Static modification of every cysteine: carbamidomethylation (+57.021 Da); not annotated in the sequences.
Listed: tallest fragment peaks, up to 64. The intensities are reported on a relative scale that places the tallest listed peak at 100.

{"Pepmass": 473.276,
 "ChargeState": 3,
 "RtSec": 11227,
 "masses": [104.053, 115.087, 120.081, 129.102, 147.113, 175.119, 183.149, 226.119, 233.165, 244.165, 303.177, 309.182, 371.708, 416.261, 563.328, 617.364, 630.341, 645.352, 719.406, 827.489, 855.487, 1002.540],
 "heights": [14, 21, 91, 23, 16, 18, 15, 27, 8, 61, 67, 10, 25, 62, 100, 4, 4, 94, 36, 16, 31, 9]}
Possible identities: {"MFRPLPIFIGAR": "favoured", "MFRPLPLFIGAR": "outside chance"}
Observed mass: 1416.806 Da
Interpreted peaks for the leading candidate:
104.053	imm(M)
120.081	imm(F)
175.119	y1
303.177	y3
371.708	b6++
416.261	y4
563.328	y5
645.352	b5
827.489	a7
855.487	b7

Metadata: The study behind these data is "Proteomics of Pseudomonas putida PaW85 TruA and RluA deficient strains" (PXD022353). Species of origin: Pseudomonas putida KT2440. Digestion enzyme: trypsin. Acquisition was done on LTQ Orbitrap XL.